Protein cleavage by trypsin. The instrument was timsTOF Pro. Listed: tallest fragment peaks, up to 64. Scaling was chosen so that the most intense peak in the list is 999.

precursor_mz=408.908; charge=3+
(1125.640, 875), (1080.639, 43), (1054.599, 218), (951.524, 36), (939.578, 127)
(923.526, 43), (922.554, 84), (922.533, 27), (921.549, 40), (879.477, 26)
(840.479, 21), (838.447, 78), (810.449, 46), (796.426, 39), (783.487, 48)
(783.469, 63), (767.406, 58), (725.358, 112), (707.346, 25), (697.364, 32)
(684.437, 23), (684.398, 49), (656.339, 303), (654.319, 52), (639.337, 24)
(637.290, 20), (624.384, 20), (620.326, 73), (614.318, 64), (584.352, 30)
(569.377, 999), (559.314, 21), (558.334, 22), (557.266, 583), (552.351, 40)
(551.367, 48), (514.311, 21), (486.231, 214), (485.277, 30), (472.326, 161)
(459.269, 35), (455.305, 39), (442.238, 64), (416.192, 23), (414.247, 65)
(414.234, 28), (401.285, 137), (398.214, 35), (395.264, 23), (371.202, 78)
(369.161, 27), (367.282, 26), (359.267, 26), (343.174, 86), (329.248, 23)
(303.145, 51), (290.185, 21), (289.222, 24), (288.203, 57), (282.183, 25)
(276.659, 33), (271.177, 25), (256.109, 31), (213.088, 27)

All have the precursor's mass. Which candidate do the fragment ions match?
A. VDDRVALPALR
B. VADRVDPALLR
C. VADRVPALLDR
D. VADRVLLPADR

Option B. Matched b and y ions per candidate: 5 for A, 11 for B, 6 for C and 6 for D.

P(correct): 99%
Fragment assignments: 288.203 y2 | 401.285 y3 | 472.326 y4 | 569.377 y5 | 684.398 y6 | 783.469 y7 | 939.578 y8 | 1054.599 y9 | 1125.640 y10 | 442.238 b4 | 656.339 b6 | 271.177 y2-NH3 | 455.305 y4-NH3 | 552.351 y5-NH3 | 921.549 y8-H2O | 922.554 y8-NH3 | 414.247 a4 | 213.088 int. DP | 282.183 int. PAL | 343.174 int. ADR | 371.202 int. DRV | 395.264 int. PALL | 486.231 int. DRVD